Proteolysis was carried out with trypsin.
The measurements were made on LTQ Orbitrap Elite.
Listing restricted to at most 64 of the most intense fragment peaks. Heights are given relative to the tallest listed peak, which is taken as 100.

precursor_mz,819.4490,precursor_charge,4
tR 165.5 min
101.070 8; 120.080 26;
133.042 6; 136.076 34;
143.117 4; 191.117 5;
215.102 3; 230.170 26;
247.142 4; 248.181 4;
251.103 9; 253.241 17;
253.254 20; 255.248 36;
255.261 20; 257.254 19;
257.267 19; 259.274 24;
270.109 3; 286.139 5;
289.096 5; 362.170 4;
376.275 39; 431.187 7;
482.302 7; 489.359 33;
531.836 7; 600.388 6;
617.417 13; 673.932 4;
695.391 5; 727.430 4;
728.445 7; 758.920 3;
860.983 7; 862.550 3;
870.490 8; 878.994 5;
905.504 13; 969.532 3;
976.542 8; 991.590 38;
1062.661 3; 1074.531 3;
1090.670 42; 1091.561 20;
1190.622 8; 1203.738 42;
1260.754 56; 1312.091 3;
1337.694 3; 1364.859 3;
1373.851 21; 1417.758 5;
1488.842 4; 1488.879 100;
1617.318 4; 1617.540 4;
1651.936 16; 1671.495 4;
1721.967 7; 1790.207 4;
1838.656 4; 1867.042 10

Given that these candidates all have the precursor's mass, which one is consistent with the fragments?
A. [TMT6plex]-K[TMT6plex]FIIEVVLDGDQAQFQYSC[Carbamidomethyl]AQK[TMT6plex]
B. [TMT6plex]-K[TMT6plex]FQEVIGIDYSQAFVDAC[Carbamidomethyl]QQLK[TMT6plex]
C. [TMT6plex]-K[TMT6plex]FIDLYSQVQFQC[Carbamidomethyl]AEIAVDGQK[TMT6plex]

Selected: B, [TMT6plex]-K[TMT6plex]FQEVIGIDYSQAFVDAC[Carbamidomethyl]QQLK[TMT6plex].

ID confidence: very high
Marked peaks: imm(Q) (101.07), imm(F) (120.08), imm(C(cam)) (133.04), imm(Y) (136.08), VD internal (215.10), intact tag (230.17), FV internal (247.14), YS internal (251.10), GID internal (286.14), C[Carbamidomethyl]Q internal (289.10), FVD internal (362.17), y1 (376.28), y2 (489.36), y3-NH3 (600.39), y3 (617.42), y4-NH3 (728.45), b11-H2O²⁺ (860.98), b3 (862.55), y5 (905.50), b13²⁺ (969.53), y6 (976.54), b4 (991.59), a5 (1062.66), y7-NH3 (1074.53), b5 (1090.67), y7 (1091.56), y8 (1190.62), b6 (1203.74), b7 (1260.75), y9 (1337.69), b8 (1373.85), b9 (1488.88), b10 (1651.94), b11-NH3 (1721.97), b12 (1867.04)